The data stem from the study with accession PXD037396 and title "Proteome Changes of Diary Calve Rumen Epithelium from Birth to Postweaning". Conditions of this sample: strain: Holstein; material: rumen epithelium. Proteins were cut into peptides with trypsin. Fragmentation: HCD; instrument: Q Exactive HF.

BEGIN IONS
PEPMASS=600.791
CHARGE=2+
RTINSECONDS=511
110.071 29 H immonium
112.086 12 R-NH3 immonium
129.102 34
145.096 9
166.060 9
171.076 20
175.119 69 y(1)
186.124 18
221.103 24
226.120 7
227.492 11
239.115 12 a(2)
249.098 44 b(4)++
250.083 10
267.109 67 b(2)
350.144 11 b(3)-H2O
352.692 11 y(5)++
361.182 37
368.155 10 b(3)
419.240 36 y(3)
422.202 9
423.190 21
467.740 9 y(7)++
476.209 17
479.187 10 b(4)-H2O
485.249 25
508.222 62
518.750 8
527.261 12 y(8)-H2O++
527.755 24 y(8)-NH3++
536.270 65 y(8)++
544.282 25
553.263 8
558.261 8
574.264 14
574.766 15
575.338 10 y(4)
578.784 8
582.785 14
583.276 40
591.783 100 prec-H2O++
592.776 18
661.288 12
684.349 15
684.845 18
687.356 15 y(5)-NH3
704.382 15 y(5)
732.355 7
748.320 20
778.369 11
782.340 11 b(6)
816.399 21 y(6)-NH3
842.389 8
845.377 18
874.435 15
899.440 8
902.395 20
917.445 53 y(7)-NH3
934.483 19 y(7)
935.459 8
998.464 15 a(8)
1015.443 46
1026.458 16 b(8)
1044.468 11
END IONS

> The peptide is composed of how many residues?
9 residues in total.

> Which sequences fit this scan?
EHTEERPFR
Estimated confidence: 99%

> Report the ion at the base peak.
The peak at m/z 591.783 is prec-H2O++: the whole peptide after loss of water.